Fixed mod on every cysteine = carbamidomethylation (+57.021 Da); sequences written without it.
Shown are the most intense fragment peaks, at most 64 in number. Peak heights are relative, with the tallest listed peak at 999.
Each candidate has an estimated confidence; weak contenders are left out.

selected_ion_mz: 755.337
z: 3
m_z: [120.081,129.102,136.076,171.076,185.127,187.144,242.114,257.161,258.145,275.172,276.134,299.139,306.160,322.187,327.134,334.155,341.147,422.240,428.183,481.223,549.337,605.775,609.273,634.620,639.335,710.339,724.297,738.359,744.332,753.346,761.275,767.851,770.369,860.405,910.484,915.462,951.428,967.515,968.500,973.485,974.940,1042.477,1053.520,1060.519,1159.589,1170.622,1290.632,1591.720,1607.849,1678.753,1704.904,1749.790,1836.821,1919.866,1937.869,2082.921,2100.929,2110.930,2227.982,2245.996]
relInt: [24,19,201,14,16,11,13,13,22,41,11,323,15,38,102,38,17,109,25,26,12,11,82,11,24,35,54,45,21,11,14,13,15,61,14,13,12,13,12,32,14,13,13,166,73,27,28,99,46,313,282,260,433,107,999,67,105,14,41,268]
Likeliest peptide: YYTSASGDEMVSLK(+8)DYCTR(+10)
Probability: 99%
Mods: a heavy SILAC label on K14 and a heavy SILAC label on R19; Elemental formula: C83[13C]12H144N18[15N]6O35S2; Bonds covered: 16 of 18; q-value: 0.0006; Neutral mass: 2262.989 Da; Residues the ladder does not order: Y16-T18
Fragment assignments: [(136.076, "immonium Y"), (185.127, "y1"), (299.139, "a2"), (327.134, "b2"), (428.183, "b3"), (609.273, "y4"), (710.339, "y11(2+)"), (724.297, "y5"), (767.851, "y12(2+)"), (860.405, "y6"), (973.485, "y7"), (1060.519, "y8"), (1159.589, "y9"), (1290.632, "y10"), (1591.720, "y13"), (1678.753, "y14"), (1749.790, "y15"), (1836.821, "y16"), (1919.866, "y17-H2O"), (1937.869, "y17"), (2082.921, "y18-H2O"), (2100.929, "y18")]

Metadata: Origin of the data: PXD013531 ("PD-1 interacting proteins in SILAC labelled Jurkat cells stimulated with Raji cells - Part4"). This sample is of Homo sapiens origin. The proteins had been digested by trypsin. Spectrometer: Orbitrap Fusion Lumos. Fragments with a clear isotope pattern were recalculated as singly charged ions.